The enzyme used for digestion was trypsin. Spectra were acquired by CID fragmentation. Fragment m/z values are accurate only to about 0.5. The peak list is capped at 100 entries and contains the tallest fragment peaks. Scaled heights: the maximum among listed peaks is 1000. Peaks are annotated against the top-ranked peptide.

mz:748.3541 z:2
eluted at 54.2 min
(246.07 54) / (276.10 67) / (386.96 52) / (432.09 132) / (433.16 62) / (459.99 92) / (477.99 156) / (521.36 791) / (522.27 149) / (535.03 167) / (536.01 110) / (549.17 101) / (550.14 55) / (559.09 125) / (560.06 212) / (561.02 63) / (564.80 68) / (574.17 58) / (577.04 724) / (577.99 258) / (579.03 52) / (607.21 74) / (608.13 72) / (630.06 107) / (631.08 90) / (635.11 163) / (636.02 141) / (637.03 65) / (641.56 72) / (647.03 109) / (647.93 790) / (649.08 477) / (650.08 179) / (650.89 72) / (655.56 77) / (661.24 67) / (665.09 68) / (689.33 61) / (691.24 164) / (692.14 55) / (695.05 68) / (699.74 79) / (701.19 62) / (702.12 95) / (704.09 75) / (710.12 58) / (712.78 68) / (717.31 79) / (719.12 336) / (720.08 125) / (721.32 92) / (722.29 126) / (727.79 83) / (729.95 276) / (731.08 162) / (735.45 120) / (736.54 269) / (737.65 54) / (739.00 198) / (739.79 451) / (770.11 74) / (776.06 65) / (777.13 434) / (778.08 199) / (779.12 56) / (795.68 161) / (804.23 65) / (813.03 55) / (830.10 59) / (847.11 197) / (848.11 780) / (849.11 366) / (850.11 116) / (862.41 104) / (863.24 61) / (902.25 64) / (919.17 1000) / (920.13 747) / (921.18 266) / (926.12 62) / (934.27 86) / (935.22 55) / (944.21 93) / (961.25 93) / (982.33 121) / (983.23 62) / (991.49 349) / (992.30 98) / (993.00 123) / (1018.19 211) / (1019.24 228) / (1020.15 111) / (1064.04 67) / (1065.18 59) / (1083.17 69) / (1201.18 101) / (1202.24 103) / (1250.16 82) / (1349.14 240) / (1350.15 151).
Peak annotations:
y2+ +VK 246.07
y3+ +W 432.09
y4+ +C 535.03
y5+ +N 649.08
y6+ +Q 777.13
y7+ +A 848.11
y8+ +A 919.17
y9+ +V 1018.19
y11++ +FQ 647.03
b4+ 477.99
b5+ +V 577.04
b6+ +A 647.93
b7+ +A 719.12
b8+ +Q 847.11
b9+ +N 961.25
b10+ +C 1064.04
b11+ +W 1250.16
y8-NH3+ 902.25
b5-H2O+ 559.09
b5-NH3+ 560.06
b6-H2O+ 630.06
b7-H2O+ 701.19
b7-NH3+ 702.12
b9-NH3+ 944.21
b4-H2O+ or y8++ 459.99
parent-H2O++ 739.00
b5-NH3+ isotope 561.02
b5+ isotope 577.99
y5+ isotope 650.08
b7+ isotope 720.08
y6+ isotope 778.08
y7+ isotope 849.11
y8+ isotope 920.13
Putative peptide: SDFQVAAQNCWVK, 99%
Calculated mass: 1494.6925 Da
Precursor error: +0.7 ppm
Share of listed intensity explained: 52%
Bond coverage: 9 of 12
Precursor neutral mass: 1494.694 Da
Order taken from the database: S1-D2, F3-Q4, V12-K13